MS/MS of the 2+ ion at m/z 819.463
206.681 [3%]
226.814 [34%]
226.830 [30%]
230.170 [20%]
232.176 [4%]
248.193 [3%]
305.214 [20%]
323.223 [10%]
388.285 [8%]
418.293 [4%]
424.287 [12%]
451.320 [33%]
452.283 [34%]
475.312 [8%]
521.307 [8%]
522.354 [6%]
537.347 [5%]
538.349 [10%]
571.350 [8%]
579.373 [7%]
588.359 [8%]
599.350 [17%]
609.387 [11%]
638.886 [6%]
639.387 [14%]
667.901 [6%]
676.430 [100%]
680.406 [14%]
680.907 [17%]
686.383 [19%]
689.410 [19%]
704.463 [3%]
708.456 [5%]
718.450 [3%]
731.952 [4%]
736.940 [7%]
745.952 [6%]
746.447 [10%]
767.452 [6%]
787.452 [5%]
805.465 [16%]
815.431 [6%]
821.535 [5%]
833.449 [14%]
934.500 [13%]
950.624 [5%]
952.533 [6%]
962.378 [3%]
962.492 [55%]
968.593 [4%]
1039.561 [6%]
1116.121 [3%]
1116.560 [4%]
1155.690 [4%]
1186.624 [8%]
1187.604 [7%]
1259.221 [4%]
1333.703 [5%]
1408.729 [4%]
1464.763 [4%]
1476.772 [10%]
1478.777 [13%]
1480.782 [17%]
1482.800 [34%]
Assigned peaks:
- 676.430: y4
- 962.492: b5
- 452.283: b1
- 451.320: y1
- 305.214: whole tag
- 686.383: b3
- 599.350: b2
- 805.465: y5
- 833.449: b4
- 934.500: a5
- 424.287: a1
- 1186.624: y8
- 571.350: a2
- 1187.604: b8
- 579.373: y3
- 522.354: y2
- 1039.561: y7
- 815.431: b4-H2O
- 952.533: y6
- 787.452: y5-H2O
- 1116.560: b7
Possible peptides: {"[+304.2071]-FFSFEPGAK[+304.2071]": "99%"}
Mods: a TMTpro tag on the N-terminus and a TMTpro tag on K9 | Elemental formula: C67[13C]14H118N12[15N]4O19 | Calculated monoisotopic mass: 1636.9110 Da | Backbone bonds with an ion: 8 of 8 | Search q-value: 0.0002 | Order taken from the database: none

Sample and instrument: The protein sample was treated with trypsin for digestion. Spectra were acquired on Orbitrap Fusion Lumos.